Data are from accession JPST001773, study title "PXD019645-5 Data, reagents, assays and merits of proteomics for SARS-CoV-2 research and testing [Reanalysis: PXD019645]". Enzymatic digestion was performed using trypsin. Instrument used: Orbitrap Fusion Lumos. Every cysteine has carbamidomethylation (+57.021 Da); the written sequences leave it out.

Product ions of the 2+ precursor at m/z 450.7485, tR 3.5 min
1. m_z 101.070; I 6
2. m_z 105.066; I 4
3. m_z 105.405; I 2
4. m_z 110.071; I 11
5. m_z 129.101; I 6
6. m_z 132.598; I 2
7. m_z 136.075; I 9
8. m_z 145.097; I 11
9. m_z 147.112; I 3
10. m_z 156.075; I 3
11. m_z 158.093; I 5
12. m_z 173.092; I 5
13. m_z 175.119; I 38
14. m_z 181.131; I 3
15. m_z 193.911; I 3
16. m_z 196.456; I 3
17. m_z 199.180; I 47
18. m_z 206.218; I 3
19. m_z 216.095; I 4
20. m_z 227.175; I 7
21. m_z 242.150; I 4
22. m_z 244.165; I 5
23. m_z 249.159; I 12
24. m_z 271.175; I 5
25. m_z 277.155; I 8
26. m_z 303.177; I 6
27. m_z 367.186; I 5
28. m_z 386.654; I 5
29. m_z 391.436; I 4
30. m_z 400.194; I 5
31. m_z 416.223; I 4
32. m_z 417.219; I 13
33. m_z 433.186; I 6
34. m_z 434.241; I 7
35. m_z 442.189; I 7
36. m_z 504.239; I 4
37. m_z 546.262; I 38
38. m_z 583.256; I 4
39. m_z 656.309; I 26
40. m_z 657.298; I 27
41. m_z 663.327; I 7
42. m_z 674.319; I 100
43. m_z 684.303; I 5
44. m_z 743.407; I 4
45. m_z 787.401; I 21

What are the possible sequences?
LLQENQR
Probability correct: 0.99

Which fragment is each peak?
y5: 674.319
a2: 199.180
y1: 175.119
y4: 546.262
y5-NH3: 657.298
y5-H2O: 656.309
y6: 787.401
y3: 417.219
b2: 227.175
y2: 303.177
imm(Q): 101.070
y3-NH3: 400.194
y1-NH3: 158.093
internal LQ: 242.150